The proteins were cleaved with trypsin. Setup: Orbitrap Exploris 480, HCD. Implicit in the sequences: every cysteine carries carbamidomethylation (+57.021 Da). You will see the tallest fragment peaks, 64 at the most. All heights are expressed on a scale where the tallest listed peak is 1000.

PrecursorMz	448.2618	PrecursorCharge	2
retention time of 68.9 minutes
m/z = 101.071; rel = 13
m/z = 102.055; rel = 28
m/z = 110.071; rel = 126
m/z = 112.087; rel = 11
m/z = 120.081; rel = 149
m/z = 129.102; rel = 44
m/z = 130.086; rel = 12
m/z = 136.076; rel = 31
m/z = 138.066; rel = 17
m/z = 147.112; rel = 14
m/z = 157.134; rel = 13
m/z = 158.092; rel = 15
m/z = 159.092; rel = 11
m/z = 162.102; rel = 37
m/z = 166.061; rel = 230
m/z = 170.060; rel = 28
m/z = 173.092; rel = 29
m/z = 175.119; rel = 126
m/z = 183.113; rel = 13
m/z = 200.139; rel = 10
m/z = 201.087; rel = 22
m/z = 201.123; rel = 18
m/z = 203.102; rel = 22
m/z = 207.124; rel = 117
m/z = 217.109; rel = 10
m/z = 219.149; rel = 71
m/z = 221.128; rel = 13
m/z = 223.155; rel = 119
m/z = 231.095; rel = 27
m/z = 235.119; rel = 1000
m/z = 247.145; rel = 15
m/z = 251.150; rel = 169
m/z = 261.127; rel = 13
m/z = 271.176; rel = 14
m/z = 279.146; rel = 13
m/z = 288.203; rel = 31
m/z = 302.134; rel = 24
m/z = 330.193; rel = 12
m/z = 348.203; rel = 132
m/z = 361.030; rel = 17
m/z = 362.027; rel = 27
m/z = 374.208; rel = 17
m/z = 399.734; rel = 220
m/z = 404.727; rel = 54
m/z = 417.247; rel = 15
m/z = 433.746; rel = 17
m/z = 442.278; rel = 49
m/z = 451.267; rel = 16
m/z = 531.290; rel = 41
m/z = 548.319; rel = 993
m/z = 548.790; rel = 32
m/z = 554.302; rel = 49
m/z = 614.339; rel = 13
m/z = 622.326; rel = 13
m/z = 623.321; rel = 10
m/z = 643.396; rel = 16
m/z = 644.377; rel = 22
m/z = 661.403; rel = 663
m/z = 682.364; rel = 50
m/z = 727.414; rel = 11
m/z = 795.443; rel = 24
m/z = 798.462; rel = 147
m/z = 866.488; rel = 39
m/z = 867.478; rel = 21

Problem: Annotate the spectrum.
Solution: 175.12: y1; 288.20: y2; 451.27: y3; 548.32: y4; 661.40: y5; 798.46: y6; 399.73: y6 2+; 235.12: b2; 348.20: b3; 158.09: y1-NH3; 271.18: y2-NH3; 531.29: y4-NH3; 644.38: y5-NH3; 217.11: b2-H2O; 330.19: b3-H2O; 207.12: a2; 223.16: HL-CO internal; 251.15: HL internal; 374.21: LPY internal; 110.07: Imm-H; 112.09: Imm-R-NH3; 136.08: Imm-Y

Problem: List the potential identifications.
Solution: PHLPYLR
Probability correct: 99%

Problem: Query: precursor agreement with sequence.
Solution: The deviation from the calculated m/z of 448.2611 is +1.6 ppm.

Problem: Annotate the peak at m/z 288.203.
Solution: m/z 288.203 represents y2, namely the last 2 residues (LR), charge 1+.

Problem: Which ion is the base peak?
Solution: Ion: b2. m/z: 235.119. Corresponds to the first 2 residues (PH), charge 1+.